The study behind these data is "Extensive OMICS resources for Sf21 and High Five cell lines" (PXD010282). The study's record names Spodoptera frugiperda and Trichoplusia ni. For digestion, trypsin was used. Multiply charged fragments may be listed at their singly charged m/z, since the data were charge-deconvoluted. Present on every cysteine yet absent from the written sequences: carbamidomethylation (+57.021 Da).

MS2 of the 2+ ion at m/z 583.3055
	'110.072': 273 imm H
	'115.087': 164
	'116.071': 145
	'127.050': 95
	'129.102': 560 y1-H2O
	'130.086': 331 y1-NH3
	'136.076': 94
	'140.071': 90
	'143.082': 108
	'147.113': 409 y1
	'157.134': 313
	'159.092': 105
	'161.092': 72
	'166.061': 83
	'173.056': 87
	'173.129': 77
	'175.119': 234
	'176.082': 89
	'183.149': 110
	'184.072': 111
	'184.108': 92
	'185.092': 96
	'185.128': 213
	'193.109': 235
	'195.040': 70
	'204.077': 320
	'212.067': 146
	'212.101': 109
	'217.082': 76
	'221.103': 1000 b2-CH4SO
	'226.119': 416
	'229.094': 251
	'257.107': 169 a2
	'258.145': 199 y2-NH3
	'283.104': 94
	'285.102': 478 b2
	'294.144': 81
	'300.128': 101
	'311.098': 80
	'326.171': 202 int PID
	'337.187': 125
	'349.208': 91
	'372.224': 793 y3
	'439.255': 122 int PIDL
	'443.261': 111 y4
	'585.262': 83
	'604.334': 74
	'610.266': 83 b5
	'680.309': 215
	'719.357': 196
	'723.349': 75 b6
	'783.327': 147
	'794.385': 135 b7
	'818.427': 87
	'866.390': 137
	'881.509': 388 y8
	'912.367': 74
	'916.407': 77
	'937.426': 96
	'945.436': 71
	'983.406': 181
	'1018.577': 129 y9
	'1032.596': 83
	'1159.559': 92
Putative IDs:
1. M[Oxidation]HPIDLAPQK, very high, 99%
Formula: C51H84N14O15S
Backbone bonds with an ion: 6 of 9
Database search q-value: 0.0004
Order not fixed by the main ion series: P3-D5, P8-Q9